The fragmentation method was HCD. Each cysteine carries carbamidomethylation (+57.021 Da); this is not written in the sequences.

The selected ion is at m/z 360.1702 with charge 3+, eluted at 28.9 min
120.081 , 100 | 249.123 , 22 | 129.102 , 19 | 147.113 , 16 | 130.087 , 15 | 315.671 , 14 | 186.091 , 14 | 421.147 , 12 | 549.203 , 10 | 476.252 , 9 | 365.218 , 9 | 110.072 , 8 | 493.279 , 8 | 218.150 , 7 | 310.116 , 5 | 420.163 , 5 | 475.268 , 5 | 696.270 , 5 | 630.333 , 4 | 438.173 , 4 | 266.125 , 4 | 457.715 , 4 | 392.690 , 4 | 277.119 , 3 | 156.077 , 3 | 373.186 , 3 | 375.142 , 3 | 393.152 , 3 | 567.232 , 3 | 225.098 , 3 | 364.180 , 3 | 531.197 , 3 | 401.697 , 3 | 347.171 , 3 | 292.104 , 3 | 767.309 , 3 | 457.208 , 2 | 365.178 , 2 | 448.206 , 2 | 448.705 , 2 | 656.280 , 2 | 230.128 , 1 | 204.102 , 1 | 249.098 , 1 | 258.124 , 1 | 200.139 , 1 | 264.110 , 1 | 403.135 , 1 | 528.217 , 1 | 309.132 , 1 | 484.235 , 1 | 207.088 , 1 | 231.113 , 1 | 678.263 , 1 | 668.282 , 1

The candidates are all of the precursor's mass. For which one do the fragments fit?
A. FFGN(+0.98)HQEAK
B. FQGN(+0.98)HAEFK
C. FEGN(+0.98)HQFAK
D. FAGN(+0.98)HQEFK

FEGN(+0.98)HQFAK, choice C. Tally of matched b and y ions: 3 for A, 2 for B, 9 for C and 3 for D.

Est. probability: 99%
Peak labels:
imm H	110.072
imm F	120.081
y1-18	129.102
y1-17	130.087
y1	147.113
y2-18	200.139
y2	218.150
a2	249.123
internal HQ	266.125
b2	277.119
internal GN(+0.98)H	310.116
y5^2+	315.671
internal QFA	347.171
y3	365.218
y6^2+	373.186
y7^2+	401.697
internal GN(+0.98)HQ	438.173
y8-18^2+	457.208
y4-18	475.268
y4-17	476.252
y4	493.279
internal N(+0.98)HQF	528.217
y5	630.333
b6-18	696.270